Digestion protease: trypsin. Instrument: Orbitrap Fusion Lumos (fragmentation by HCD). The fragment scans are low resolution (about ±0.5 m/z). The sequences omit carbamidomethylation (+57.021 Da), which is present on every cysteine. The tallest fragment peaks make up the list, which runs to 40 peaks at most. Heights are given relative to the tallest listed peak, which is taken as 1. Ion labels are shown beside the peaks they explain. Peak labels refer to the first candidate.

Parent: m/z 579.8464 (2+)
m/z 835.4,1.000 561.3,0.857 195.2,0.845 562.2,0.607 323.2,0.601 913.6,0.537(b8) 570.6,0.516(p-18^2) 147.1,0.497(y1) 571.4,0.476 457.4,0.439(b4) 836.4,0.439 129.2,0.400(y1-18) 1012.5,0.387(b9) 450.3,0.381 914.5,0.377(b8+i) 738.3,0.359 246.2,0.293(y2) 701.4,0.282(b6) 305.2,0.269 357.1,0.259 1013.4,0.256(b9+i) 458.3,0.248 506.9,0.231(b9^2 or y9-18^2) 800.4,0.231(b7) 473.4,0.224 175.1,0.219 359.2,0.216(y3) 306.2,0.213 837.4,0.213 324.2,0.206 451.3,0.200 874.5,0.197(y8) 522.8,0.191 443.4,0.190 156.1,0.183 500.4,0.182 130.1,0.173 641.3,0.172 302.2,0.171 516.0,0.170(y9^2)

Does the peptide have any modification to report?
No, none.

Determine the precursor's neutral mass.
Multiplying (m/z − 1.00728) by 2 gives a neutral mass of 1157.678 Da.

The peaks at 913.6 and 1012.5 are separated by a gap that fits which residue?
Gap: 98.9 | Match: valine (V) | Residue mass: 99.1

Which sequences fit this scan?
KRATEDVLVK (prob. 99%)

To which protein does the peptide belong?
Calsyntenin-1 (CLSTN1, O94985), residues 245 to 254.

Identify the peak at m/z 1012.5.
The ion b9 accounts for m/z 1012.5: the first 9 residues (KRATEDVLV), charge 1+.

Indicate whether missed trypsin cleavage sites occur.
2 skipped, after K1 and R2.

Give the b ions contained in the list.
b4, b6, b7, b8 and b9.